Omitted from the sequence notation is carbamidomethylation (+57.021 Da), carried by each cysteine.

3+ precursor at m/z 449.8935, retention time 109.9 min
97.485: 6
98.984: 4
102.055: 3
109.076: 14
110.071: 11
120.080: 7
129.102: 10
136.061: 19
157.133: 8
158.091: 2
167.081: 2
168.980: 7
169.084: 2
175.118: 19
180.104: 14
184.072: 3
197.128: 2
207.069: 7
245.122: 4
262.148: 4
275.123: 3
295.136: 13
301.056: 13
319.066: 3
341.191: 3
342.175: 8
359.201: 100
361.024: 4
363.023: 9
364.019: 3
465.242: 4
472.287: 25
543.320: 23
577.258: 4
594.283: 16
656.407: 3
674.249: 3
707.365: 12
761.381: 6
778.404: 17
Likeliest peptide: S[+79.9663]PQGLELALPSR
Confidence in the match: 99%
Precursor error: -0.6 ppm; Matched intensity: 66%; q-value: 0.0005; Residues the ladder does not order: S1-E6
Annotation: 102.055 (imm. E); 158.091 (y1-NH3); 167.081 (b2-H3PO4); 175.118 (y1); 180.104 (y3^2+); 245.122 (y2-NH3); 262.148 (y2); 295.136 (b3-H3PO4); 341.191 (y3-H2O); 342.175 (y3-NH3); 359.201 (y3); 465.242 (b5-H3PO4); 472.287 (y4); 543.320 (y5); 594.283 (b6-H3PO4); 656.407 (y6); 674.249 (b6-H2O); 707.365 (b7-H3PO4); 778.404 (b8-H3PO4)

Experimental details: Species in the dataset: Macaca mulatta and Rattus norvegicus. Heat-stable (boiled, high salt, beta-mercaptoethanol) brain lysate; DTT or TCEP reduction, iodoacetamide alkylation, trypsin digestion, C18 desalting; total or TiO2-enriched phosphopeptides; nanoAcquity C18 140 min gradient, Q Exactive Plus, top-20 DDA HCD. Sample conditions: material: dorsolateral prefrontal cortex; time: 19.5 years of age; age group: aged, low tau phosphorylation; extract: heat-stable fraction, TiO2 phosphopeptide enrichment. Proteins were proteolysed with trypsin.